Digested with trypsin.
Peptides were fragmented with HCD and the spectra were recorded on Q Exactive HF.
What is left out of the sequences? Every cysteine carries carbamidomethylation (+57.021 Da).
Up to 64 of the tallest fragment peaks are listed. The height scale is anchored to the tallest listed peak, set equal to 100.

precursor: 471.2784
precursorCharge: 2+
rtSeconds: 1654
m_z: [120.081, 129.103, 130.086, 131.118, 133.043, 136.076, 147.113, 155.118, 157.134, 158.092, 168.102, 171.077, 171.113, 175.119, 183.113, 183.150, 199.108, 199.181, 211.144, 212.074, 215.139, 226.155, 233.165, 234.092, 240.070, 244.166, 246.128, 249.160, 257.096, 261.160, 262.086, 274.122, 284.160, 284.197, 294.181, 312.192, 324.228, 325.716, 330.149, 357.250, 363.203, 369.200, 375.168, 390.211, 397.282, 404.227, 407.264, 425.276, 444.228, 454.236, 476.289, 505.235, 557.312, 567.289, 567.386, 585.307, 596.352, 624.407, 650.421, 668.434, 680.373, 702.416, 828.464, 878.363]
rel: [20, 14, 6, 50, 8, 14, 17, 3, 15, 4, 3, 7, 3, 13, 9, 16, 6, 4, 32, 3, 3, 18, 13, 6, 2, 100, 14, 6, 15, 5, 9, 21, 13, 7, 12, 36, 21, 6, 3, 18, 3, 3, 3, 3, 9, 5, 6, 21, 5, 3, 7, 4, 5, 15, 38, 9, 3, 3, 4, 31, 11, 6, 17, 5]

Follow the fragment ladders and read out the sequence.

Precursor m/z = 471.2784, charge = 2+, neutral mass = 940.542 Da.

y series | from C-terminus | start H2O + H+ (19.018):
y1 147.113: +128.095 = K
y2 244.166: +97.053 = P
y3 357.250: +113.084 = L/I
y5 567.386: +210.136 = perhaps L/I + P (order unknown)
y6 668.434: +101.048 = T
y7 828.464: +160.030 = C(+57.02)
Taking the last y ion from MH+ leaves 113.09 = L/I

Starting from a proton (1.007), the b series reads from the N-terminus:
b2 274.122: +273.115 = perhaps C(+57.02) + L/I, or S + W (order unknown)
b3 375.168: +101.046 = T
b5 585.307: +210.139 = perhaps L/I + P (order unknown)
Remaining mass between the last b ion and MH+ - H2O: 338.23 = a gap that this step does not resolve

Result: LCT(210.139 Da)LPK, incomplete where a mass is shown. Mass does not tell L from I, so L stands for either.

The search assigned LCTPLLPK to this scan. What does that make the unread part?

Gap 210.139 -> PL (210.137)
Whole peptide: calculated 940.542 Da, measured 940.542.

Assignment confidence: very high
Ion assignments: 244.166 = y2, 567.386 = y5, 312.192 = internal-TPL, 668.434 = y6, 425.276 = internal-TPLL, 274.122 = b2, 324.228 = internal-PLL, 357.250 = y3, 226.155 = y2-18, 828.464 = y7, 147.113 = y1, 129.103 = y1-18, 246.128 = a2, 294.181 = internal-TPL-18, 585.307 = b5, 133.043 = Imm-C(cam), 284.197 = y5(2+), 130.086 = y1-17, 325.716 = y6-18(2+), 557.312 = a5, 650.421 = y6-18, 375.168 = b3